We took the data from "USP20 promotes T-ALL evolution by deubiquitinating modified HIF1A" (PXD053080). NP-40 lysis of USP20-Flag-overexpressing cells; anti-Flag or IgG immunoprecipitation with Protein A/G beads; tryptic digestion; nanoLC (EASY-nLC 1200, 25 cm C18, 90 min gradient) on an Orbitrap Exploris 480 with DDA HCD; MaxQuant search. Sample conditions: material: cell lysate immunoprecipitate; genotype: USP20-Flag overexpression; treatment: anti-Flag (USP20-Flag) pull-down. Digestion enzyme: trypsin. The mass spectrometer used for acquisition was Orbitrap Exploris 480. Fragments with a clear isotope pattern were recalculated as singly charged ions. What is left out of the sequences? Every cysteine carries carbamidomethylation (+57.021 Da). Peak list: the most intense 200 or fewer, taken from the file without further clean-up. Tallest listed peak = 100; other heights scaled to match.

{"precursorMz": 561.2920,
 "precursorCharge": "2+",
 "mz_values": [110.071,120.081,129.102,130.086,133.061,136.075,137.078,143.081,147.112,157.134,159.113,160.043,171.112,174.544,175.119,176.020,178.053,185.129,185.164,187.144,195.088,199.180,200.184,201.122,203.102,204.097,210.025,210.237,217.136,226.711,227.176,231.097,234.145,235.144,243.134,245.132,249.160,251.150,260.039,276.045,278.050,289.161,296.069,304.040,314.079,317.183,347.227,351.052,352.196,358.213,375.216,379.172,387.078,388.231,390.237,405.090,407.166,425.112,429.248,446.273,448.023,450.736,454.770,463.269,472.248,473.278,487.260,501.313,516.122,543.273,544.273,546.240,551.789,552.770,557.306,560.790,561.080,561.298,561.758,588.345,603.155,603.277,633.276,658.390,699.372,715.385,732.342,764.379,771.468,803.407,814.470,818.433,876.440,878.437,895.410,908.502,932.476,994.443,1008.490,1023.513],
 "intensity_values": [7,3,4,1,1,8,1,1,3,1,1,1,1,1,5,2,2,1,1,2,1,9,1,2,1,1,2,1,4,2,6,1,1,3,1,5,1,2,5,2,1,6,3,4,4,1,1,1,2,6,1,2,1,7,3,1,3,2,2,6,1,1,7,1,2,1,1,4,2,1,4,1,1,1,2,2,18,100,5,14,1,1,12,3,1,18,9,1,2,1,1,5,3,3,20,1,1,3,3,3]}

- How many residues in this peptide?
  Peptide length = 9 residues.

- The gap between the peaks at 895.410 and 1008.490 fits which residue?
  The two peaks differ by 113.080; this matches leucine or isoleucine (L/I), residue mass 113.084.

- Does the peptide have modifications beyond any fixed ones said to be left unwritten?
  The answer is no.

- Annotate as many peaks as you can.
  175.119 y1, 546.240 y4, 633.276 y5, 732.342 y6, 895.410 y7, 1008.490 y8, 227.176 b2, 390.237 b3, 199.180 a2, 552.770 precursor-NH3^2, 136.075 Imm-Y, 137.078 Imm-Y isotope, 200.184 a2 isotope

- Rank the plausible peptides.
  LLYVSCNPR [very strong]

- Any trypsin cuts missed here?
  No missed cleavages.